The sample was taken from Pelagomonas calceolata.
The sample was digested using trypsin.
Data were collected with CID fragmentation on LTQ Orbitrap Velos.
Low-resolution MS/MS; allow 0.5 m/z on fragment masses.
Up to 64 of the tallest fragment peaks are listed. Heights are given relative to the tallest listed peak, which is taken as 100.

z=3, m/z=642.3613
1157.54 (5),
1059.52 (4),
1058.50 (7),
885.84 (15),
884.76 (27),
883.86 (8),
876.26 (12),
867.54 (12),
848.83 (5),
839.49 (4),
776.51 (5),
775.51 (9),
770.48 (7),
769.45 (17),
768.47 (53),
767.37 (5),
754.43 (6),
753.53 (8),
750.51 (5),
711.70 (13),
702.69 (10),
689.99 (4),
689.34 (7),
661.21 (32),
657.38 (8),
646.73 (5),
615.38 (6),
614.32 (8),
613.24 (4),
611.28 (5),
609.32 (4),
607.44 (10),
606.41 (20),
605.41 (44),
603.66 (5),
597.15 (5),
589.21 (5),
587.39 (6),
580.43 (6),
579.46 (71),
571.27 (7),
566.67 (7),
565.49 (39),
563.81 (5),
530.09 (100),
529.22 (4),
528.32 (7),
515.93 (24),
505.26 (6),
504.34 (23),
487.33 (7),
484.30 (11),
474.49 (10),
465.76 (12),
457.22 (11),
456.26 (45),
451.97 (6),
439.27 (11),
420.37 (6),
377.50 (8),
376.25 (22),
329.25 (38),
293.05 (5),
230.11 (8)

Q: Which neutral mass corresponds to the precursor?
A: That works out to 1924.062 Da: (m/z − 1.00728) × 3.

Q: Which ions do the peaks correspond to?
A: 376.25 (y1), 504.34 (y2), 605.41 (y3), 768.47 (y4), 867.54 (y5), 657.38 (b4), 329.25 (b4++), 465.76 (b6++), 1058.50 (b7), 530.09 (b7++), 1157.54 (b8), 579.46 (b8++), 661.21 (b9++), 711.70 (b10++), 775.51 (b11++), 487.33 (y2-NH3), 587.39 (y3-H2O), 750.51 (y4-H2O), 753.53 (b5-NH3), 505.26 (y2 isotope), 606.41 (y3 isotope), 769.45 (y4 isotope), 1059.52 (b7 isotope)

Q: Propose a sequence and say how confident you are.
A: (tmt)-RVGDIC(cam)QVYTQK(tmt)
Probability correct: 0.99

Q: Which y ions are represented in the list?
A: y1, y2, y3, y4 and y5.

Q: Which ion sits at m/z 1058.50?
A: The annotation at m/z 1058.50 is b7, which stands for the first 7 residues (RVGDICQ), charge 1+.

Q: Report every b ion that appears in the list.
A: b4, b6, b7, b8, b9, b10 and b11.

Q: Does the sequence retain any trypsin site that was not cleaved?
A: Missed after R1; count 1.